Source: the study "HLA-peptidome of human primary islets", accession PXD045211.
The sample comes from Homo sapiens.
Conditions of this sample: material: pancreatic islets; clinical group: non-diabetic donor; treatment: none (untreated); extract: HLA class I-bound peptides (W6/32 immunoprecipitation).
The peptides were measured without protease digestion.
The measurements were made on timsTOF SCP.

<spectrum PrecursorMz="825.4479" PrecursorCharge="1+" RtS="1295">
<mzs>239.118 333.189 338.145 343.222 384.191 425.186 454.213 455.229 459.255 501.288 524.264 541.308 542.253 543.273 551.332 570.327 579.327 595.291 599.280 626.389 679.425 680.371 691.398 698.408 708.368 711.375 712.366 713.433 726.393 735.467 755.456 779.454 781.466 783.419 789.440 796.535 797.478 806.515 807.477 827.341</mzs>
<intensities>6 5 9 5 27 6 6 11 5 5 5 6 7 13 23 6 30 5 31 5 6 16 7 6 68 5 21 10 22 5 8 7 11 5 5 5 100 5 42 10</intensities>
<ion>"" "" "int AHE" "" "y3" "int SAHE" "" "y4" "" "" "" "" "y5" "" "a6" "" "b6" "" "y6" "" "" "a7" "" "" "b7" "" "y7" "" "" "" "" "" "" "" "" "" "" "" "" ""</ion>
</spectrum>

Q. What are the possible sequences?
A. LLGSAHEV
Posterior probability: 0.99

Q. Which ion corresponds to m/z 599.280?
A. The peak at m/z 599.280 is the ion y6, which here means the last 6 residues (GSAHEV), charge 1+.

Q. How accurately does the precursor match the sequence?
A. Theory gives m/z 825.4465; the error is then +1.7 ppm.